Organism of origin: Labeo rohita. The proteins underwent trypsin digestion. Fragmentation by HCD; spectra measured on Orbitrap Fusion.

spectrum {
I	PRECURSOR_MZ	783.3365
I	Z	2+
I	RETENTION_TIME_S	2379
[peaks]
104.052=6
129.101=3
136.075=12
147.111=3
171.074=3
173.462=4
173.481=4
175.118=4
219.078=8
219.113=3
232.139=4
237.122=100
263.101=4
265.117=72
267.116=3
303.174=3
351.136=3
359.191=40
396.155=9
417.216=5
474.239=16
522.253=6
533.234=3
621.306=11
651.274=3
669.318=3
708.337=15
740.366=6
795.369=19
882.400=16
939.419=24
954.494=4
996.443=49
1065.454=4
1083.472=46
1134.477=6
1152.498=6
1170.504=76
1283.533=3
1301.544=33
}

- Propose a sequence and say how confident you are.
  TYMSSGGSSSFGGGAGR [0.99]

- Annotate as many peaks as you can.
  {"175.12": "y1", "232.14": "y2", "303.17": "y3", "417.22": "y5", "474.24": "y6", "621.31": "y7", "708.34": "y8", "795.37": "y9", "882.40": "y10", "939.42": "y11", "996.44": "y12", "1083.47": "y13", "1170.50": "y14", "1301.54": "y15", "651.27": "y15^2", "265.12": "b2", "396.16": "b3", "1065.45": "y13-H2O", "533.23": "y13-H2O^2", "1152.50": "y14-H2O", "1283.53": "y15-H2O", "237.12": "a2", "219.08": "internal MS", "104.05": "imm M", "136.08": "imm Y"}

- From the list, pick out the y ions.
  y1, y2, y3, y5, y6, y7, y8, y9, y10, y11, y12, y13, y14 and y15.